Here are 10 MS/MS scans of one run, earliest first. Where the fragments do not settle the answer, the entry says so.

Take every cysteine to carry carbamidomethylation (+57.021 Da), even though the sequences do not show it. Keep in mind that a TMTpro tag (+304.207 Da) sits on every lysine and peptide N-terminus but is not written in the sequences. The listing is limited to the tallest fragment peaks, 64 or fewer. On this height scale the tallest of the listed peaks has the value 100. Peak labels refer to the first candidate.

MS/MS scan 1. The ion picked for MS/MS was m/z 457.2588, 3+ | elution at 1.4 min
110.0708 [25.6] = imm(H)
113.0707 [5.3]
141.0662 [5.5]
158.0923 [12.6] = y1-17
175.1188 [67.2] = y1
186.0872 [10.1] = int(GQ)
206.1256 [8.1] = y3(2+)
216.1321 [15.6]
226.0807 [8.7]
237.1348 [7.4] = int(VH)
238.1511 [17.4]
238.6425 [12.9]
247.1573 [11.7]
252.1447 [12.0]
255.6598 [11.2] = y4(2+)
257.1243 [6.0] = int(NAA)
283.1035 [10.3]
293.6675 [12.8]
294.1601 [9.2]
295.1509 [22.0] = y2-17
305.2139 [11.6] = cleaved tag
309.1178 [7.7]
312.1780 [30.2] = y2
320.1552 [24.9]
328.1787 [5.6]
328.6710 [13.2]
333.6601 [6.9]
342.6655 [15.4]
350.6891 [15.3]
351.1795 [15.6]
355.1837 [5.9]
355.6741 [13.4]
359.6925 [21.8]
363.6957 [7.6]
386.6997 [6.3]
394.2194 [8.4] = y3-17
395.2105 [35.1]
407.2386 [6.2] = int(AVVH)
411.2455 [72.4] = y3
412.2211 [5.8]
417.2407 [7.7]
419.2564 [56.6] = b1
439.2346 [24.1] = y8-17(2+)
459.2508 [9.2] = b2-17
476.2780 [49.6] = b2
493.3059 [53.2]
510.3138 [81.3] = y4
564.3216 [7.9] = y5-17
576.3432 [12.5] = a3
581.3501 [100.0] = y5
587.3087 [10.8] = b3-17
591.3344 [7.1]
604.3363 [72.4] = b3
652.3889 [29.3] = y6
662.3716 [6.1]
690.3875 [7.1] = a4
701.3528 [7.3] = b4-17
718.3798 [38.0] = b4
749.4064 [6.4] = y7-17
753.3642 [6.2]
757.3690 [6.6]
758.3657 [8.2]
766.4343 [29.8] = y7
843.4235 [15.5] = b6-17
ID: NGQNAAVVHR (firm, 99%)
Elemental formula: C51[13C]7H97N19[15N]2O17
Explained intensity: 67%
From protein: Torsin-1A-interacting protein 1 (TOR1AIP1, Q5JTV8)
Measured neutral mass: 1368.755 Da

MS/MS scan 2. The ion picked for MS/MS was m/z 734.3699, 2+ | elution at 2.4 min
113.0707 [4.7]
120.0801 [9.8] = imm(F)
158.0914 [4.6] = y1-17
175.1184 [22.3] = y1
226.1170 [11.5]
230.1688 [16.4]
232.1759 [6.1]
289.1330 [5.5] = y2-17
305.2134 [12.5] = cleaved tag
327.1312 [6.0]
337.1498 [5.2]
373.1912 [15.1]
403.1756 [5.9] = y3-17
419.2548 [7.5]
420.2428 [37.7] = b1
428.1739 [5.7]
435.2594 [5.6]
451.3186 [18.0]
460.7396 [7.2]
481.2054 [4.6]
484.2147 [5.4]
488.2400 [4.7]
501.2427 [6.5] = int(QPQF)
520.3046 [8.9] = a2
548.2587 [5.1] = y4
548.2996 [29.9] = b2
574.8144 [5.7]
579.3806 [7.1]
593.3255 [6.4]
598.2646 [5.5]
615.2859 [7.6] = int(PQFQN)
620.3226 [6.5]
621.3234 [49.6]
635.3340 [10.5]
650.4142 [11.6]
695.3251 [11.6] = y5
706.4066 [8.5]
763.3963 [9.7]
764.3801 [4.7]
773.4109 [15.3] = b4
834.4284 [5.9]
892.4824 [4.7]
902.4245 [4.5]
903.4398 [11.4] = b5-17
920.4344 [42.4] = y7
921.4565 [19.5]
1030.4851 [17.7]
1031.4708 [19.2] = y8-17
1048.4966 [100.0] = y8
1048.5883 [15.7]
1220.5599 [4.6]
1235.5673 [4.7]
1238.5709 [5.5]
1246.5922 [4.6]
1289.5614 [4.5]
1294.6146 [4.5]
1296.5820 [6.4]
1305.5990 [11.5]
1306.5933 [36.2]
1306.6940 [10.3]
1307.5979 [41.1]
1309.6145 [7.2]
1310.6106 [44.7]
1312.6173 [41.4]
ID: DQPQFQNMR (firm, 99%)
Elemental formula: C56[13C]7H99N17[15N]2O19S
Explained intensity: 40%
From protein: UV excision repair protein RAD23 homolog A (RAD23A, P54725)
Measured neutral mass: 1466.725 Da
Probable second peptide in the scan: NTDQASMPDNTAAQK, 3+, precursor 734.04. Ions: 451.32 (y1); 579.38 (y2); 635.33 (b3); 650.41 (y3); 834.43 (b5); 921.46 (b6)

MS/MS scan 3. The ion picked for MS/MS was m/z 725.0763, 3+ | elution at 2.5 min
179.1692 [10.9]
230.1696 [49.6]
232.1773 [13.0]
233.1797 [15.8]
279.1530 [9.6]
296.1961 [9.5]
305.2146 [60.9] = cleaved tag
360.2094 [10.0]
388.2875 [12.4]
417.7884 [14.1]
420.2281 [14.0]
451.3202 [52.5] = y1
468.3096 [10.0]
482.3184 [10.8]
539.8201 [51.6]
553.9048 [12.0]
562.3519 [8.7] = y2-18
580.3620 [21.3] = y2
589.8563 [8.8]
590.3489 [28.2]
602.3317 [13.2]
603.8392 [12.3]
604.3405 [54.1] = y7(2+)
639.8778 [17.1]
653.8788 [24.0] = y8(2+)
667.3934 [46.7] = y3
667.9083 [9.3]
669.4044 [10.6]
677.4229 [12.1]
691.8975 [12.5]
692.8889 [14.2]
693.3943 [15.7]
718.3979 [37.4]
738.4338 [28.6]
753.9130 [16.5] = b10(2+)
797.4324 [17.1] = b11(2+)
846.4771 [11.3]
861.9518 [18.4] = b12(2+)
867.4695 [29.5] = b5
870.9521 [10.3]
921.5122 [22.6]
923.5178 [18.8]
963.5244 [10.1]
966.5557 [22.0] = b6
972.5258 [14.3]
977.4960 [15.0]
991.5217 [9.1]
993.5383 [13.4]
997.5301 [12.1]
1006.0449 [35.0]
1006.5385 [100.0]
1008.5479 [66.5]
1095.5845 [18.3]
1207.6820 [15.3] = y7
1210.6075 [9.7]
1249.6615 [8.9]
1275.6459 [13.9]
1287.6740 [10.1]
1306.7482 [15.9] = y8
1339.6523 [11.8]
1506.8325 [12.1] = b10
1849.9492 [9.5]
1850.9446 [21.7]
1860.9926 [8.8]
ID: MFVGQVPRTWSEK (fair, 65%)
Measured neutral mass: 2172.207 Da

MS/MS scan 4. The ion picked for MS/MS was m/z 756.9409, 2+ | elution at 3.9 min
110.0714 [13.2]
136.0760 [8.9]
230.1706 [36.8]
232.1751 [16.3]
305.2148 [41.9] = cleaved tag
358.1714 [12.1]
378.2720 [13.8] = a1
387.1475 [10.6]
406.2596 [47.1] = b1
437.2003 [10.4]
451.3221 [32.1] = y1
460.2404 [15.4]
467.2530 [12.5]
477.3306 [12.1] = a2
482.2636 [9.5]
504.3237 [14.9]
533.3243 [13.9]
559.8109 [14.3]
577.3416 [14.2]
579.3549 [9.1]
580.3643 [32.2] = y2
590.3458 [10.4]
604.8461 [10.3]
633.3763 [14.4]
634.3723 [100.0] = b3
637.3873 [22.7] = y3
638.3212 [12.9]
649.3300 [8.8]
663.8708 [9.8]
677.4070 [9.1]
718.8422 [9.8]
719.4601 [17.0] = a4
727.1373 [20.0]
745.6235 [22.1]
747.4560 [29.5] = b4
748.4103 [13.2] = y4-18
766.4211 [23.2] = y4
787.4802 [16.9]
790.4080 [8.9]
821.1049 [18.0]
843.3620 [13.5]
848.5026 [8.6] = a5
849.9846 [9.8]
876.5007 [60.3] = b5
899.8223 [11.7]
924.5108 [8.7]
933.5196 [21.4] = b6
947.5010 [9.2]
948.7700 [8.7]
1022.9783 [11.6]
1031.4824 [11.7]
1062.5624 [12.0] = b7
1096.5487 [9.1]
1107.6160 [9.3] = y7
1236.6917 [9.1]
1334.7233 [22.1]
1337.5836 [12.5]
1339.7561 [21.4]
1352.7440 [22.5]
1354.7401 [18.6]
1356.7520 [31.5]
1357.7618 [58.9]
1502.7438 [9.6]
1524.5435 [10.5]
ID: TVEIEGEK (firm, 99%)
Elemental formula: C54[13C]14H115N11[15N]4O22
Explained intensity: 42%
From protein: Ras-related protein Rab-33A (RAB33A, Q14088)
Measured neutral mass: 1511.867 Da

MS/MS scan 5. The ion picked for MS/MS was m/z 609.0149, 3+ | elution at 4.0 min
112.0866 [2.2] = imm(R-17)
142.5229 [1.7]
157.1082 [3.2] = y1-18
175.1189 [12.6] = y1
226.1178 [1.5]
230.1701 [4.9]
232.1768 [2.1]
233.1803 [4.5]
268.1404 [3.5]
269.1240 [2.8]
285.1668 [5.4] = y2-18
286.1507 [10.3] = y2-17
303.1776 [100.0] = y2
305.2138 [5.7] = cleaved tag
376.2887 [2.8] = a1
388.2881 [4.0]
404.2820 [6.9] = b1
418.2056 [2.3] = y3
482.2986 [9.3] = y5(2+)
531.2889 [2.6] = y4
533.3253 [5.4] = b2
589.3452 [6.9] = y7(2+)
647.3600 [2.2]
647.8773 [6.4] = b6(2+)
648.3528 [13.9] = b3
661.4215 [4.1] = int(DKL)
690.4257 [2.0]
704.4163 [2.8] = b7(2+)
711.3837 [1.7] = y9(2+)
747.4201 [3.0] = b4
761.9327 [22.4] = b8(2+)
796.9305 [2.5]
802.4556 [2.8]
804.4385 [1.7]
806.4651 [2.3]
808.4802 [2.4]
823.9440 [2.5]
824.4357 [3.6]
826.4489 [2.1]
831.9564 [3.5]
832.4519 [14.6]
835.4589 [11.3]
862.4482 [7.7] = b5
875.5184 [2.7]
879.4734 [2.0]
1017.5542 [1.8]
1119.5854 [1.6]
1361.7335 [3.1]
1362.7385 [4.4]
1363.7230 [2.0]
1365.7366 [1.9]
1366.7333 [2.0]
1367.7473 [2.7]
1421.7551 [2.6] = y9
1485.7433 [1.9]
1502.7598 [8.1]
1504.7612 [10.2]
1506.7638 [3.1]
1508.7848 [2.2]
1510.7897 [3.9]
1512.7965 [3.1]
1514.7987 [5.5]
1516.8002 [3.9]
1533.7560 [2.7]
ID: VEDVDKLDQR (firm, 99%)
Elemental formula: C66[13C]14H135N17[15N]4O26
Explained intensity: 62%
From protein: Glycogen phosphorylase, muscle form (PYGM, P11217)
Measured neutral mass: 1824.023 Da

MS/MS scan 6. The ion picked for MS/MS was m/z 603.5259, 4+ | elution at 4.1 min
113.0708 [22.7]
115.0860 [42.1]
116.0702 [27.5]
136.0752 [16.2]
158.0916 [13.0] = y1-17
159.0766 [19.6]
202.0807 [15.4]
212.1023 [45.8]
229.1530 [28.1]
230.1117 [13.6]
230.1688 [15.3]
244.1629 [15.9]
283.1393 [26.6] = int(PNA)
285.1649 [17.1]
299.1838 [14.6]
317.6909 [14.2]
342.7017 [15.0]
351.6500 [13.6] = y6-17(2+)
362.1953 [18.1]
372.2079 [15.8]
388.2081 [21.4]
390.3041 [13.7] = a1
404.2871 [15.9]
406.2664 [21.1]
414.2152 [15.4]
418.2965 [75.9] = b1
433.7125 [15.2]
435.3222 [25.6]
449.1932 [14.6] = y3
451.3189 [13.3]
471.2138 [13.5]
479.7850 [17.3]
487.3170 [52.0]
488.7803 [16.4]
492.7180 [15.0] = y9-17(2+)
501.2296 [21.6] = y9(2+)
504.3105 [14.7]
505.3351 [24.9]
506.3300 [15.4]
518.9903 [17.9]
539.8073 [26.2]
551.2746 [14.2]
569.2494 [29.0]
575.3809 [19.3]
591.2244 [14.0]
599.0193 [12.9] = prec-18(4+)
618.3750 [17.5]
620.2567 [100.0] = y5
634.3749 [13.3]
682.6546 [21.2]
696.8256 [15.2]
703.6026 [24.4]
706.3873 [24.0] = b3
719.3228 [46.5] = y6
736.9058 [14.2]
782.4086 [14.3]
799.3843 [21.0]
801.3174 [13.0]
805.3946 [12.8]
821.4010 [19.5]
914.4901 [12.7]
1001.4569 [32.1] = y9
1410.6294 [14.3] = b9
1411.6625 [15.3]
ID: LCQCSDNIDPNAVGNCNR (good, 90%)
Elemental formula: C88[13C]7H156N30[15N]2O35S3
Explained intensity: 30%
From protein: Laminin subunit gamma-1 (LAMC1, P11047)
Measured neutral mass: 2410.074 Da

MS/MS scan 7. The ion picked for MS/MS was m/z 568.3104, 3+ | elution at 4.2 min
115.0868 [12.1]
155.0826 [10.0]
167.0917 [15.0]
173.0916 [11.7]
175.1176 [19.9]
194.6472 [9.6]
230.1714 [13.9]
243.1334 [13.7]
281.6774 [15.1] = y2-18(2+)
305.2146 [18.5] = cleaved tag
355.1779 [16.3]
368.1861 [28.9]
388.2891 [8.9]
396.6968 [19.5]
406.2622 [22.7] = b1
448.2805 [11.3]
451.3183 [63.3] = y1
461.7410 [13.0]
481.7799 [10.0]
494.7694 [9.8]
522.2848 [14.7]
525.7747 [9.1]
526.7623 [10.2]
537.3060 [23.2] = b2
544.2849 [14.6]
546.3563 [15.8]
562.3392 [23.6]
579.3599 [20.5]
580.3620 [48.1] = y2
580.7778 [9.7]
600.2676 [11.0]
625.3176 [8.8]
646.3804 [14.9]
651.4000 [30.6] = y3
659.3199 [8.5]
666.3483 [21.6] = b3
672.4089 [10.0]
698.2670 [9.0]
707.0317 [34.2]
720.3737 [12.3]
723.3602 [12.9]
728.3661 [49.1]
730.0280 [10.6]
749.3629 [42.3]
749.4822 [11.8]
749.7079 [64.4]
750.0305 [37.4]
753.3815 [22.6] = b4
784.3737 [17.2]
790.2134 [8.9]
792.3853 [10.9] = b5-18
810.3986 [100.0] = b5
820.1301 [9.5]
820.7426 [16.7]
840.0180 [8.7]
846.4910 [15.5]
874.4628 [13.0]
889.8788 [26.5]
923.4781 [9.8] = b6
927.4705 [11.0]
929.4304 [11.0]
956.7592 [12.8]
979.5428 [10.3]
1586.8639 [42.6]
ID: TMESGLEAEK (firm, 99%)
Elemental formula: C60[13C]14H125N13[15N]4O25S
Explained intensity: 30%
From protein: Ras association domain-containing protein 8 (RASSF8, Q8NHQ8)
Measured neutral mass: 1701.909 Da

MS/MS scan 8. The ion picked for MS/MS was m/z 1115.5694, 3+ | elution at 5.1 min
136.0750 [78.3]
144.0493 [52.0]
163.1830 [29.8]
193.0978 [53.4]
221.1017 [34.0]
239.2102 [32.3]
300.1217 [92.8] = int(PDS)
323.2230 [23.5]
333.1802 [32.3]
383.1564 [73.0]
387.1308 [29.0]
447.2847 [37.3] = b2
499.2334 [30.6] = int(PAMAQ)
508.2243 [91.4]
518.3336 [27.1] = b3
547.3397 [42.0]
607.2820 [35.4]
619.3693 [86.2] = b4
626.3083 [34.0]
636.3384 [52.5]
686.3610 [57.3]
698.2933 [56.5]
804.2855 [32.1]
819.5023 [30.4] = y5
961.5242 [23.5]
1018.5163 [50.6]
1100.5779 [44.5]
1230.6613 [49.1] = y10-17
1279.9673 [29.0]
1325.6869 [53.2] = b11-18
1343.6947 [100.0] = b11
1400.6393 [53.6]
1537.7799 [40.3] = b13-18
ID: AAATPEPAMAQPDSTAPEGATGQAPPSSK (tentative, 60%)
Measured neutral mass: 3343.686 Da

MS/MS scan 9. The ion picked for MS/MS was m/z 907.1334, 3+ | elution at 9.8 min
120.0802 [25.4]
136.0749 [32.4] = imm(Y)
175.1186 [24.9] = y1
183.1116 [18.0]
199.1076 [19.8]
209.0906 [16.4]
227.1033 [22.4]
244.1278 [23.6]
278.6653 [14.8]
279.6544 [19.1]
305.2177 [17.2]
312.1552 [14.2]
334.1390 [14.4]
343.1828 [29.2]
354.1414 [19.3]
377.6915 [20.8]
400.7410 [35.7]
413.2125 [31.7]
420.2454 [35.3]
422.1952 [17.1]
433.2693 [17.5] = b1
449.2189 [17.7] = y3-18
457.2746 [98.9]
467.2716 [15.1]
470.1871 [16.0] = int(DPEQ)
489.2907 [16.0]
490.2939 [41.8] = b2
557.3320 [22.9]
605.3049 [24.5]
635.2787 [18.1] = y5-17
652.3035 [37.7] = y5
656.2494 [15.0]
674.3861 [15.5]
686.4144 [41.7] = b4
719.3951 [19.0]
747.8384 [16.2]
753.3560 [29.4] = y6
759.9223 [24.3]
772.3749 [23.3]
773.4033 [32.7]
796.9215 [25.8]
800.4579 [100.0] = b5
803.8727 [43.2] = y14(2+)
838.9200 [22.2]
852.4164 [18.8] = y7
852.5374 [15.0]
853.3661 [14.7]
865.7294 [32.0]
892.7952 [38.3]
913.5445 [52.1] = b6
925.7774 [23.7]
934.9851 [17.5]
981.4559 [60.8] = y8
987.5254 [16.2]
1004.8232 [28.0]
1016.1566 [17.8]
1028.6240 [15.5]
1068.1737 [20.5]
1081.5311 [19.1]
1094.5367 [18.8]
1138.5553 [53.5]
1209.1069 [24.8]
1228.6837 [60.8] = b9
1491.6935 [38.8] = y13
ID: QGPVNLLSDPEQGVEVTGQYER (firm, 99%)
Elemental formula: C111[13C]7H188N30[15N]2O41
Explained intensity: 37%
From protein: Inter-alpha-trypsin inhibitor heavy chain H4 (ITIH4, Q14624)
Measured neutral mass: 2718.378 Da

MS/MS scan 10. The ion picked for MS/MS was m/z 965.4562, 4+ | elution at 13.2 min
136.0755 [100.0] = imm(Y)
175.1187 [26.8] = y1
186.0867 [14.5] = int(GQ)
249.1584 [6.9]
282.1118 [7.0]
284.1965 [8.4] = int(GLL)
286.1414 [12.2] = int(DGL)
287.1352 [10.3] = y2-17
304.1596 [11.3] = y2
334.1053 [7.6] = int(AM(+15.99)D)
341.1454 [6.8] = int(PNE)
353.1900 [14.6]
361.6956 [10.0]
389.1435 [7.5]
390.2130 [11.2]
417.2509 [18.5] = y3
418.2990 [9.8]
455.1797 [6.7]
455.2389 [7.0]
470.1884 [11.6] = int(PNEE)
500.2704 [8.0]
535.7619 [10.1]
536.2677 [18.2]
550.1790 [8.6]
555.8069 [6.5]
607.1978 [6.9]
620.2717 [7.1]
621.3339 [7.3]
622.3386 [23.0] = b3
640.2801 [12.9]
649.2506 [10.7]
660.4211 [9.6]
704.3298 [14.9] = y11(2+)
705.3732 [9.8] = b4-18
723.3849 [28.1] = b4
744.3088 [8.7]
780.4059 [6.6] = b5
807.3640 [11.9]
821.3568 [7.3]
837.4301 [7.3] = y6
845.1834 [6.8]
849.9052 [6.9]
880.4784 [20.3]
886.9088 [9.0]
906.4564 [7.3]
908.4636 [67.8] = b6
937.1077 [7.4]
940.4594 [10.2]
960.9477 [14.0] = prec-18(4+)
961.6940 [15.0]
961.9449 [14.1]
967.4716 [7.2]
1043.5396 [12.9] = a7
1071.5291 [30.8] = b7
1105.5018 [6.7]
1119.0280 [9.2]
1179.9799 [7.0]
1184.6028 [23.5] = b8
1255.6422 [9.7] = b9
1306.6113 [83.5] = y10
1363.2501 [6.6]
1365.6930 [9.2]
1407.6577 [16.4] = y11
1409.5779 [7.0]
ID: STETGQYLAM(+15.99)DTDGLLYGSQTPNEECLFLER (good, 90%)
Elemental formula: C159[13C]7H257N39[15N]2O60S2
Explained intensity: 61%
From protein: Fibroblast growth factor 1 (FGF1, P05230)
Measured neutral mass: 3857.796 Da

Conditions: Taxonomy: Homo sapiens. Conditions of this sample: run type: fraction series; material: spinal cord tissue; extract: high-pH reversed-phase peptide fraction; fraction: 57. The peptides result from digestion with trypsin. For these measurements the instrument was Orbitrap Astral and fragmentation was done by HCD.